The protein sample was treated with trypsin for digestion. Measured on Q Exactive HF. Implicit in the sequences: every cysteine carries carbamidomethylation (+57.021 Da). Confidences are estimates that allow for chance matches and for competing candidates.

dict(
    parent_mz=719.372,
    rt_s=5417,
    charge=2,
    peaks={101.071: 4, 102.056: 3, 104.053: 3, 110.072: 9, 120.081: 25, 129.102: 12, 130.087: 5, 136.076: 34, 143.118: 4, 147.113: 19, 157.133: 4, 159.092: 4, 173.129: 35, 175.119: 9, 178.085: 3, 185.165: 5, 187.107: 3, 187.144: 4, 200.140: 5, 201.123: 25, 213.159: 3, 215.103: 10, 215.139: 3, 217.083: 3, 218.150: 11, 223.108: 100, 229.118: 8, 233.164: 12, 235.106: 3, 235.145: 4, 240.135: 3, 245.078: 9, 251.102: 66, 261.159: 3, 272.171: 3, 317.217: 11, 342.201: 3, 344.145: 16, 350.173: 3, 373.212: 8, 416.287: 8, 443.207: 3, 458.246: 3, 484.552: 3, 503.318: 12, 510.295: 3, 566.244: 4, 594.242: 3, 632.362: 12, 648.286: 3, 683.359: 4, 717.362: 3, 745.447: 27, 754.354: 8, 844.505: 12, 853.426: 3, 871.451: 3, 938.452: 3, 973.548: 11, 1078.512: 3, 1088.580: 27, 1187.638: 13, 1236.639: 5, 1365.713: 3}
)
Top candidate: SYVDEVIESVVAK
Chance of being right: 0.90
Runners-up: none
Mods: none; Backbone bonds with an ion: 11 of 12; Neutral mass: 1436.729 Da
Ions assigned: {"immonium E": 102.056, "y1-H2O": 129.102, "y1-NH3": 130.087, "immonium Y": 136.076, "y1": 147.113, "VI-CO internal": 185.165, "SV internal": 187.107, "y2-H2O": 200.140, "y2-NH3": 201.123, "VI internal": 213.159, "VD internal": 215.103, "ES internal": 217.083, "y2": 218.150, "a2": 223.108, "EV internal": 229.118, "DE internal": 245.078, "b2": 251.102, "y3": 317.217, "EVI internal": 342.201, "VDE internal": 344.145, "b3": 350.173, "y4": 416.287, "y5": 503.318, "a5": 566.244, "b5": 594.242, "y6": 632.362, "y7": 745.447, "y8": 844.505, "y9": 973.548, "y10": 1088.580, "y11": 1187.638}